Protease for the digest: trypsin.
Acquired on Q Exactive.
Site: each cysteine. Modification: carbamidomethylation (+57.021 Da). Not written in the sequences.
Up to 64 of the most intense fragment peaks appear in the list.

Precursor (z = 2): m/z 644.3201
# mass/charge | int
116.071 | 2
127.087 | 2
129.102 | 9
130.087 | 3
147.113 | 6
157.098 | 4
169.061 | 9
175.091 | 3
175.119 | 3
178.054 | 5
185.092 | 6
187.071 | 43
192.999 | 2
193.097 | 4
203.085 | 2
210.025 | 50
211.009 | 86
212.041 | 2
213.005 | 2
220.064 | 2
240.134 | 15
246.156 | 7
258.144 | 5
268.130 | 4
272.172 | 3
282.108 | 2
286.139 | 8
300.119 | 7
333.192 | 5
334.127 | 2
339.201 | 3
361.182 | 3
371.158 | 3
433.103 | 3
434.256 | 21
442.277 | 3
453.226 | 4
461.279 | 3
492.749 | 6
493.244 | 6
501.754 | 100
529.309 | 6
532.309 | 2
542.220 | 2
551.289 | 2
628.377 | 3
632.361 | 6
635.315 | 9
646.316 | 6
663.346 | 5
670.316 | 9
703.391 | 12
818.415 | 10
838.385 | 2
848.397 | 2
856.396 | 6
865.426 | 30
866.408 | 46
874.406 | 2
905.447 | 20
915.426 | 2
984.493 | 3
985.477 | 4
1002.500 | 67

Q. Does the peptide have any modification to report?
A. Nope.

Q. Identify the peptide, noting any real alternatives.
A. EGVPSDAGNKWK (0.99)

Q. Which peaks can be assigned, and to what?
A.
- 129.102: y1-H2O
- 130.087: y1-NH3
- 147.113: y1
- 157.098: int GV
- 169.061: b2-H2O
- 185.092: int PS
- 187.071: b2
- 258.144: a3
- 268.130: b3-H2O
- 282.108: int PSD-H2O
- 286.139: b3
- 300.119: int PSD
- 333.192: y2
- 371.158: int PSDA
- 453.226: y8++
- 492.749: y9-H2O++
- 493.244: y9-NH3++
- 501.754: y9++
- 542.220: int PSDAGN
- 551.289: y10++
- 635.315: precursor-H2O++
- 703.391: y6
- 818.415: y7
- 905.447: y8
- 984.493: y9-H2O
- 985.477: y9-NH3
- 1002.500: y9